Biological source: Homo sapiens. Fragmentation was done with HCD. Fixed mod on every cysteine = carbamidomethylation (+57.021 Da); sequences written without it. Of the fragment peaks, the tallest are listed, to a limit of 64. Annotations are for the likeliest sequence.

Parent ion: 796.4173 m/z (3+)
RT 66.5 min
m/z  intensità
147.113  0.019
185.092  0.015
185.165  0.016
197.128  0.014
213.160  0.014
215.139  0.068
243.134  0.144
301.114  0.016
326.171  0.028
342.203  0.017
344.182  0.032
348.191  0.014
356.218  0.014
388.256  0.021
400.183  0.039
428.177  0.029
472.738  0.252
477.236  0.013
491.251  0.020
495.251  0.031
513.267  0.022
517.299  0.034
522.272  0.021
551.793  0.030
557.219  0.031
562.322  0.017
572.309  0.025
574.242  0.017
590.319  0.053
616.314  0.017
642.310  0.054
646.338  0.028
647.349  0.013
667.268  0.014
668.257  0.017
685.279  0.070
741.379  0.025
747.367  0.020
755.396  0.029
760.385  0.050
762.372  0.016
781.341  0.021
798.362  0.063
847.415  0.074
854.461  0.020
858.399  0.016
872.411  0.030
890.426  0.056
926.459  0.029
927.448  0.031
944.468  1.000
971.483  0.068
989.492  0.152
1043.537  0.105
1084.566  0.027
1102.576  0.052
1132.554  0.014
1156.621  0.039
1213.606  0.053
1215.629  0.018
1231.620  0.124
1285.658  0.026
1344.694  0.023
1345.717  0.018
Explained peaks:
y1: 147.113
int(PS): 185.092
int(VL-CO): 185.165
int(VP): 197.128
int(VL): 213.160
a2: 215.139
b2: 243.134
int(GDQ): 301.114
b3-H2O: 326.171
int(VLE): 342.203
b3: 344.182
int(TFV): 348.191
int(LEI): 356.218
y3: 388.256
int(VGDQ): 400.183
int(PSNE): 428.177
y8++: 472.738
int(ETFV): 477.236
b4: 491.251
y9-H2O++: 513.267
y4: 517.299
y9++: 522.272
int(PSNEE): 557.219
a5: 562.322
b5-H2O: 572.309
b5: 590.319
y5: 646.338
int(PSNEEQ): 685.279
y6: 760.385
b7: 762.372
y7: 847.415
b8-H2O: 872.411
b8: 890.426
y8-H2O: 926.459
y8-NH3: 927.448
y8: 944.468
b9-H2O: 971.483
b9: 989.492
y9: 1043.537
b10-H2O: 1084.566
b10: 1102.576
y10: 1156.621
b11-H2O: 1213.606
b11: 1231.620
y11: 1285.658
b12: 1344.694
Assignment: LETFVGDQVLEIVPSNEEQIK
Confidence: 0.99
Modified residues: none | Formula: C106H171N25O37 | Theoretical neutral mass: 2386.2268 Da | Precursor error: +1.4 ppm | Matched intensity: 87% | Protein match: Carboxypeptidase A2 (CPA2, P48052) | Species: Homo sapiens | Residues the ladder does not order: L1-E2, G6-D7, Q19-I20